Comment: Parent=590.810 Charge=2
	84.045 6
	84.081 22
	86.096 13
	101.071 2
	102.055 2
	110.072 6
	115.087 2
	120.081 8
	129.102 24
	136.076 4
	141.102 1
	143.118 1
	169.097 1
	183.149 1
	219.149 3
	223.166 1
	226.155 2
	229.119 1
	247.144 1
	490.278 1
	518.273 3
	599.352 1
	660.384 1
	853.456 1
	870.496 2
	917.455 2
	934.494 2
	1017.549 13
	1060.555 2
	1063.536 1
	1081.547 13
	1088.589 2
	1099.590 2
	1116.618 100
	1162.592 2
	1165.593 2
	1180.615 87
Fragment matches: b2+ 247.14, b4+ 518.27, b7+ 934.49, b8+ 1063.54, y2-H2O+ 229.12, y5-CH4SO+ 599.35, b7-CH4SO+ 870.50, b7-NH3+ 917.46, a2+ 219.15, a4+ 490.28, precursor+ 1180.62, E-H2O immonium 84.05, L/I immonium 86.10, E immonium 102.06, F immonium 120.08
Best hit: FVRDM[Oxidation]IREV
Confidence: high
Calculated mass: 1179.6070 Da | Matched intensity: 40% | Precursor neutral mass: 1179.605 Da | Order not shown by the fragments: F1-V2, R3-D4, M5-R7

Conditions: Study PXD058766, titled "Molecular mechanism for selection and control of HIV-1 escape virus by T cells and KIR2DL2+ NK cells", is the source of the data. The study's record names Homo sapiens and Human immunodeficiency virus 1. The sample: strain: CD4.221-C*12:02; material: B lymphoblastoid cells; treatment: HIV-1 NL4-3 PolV472A infection; genotype: virus Pol V472A mutant; time: 3 days post infection; extract: HLA class I peptides (W6/32 immunoprecipitation); fraction: even fraction pool. Digestion protocol: none (no protease). The instrument used was Q Exactive HF.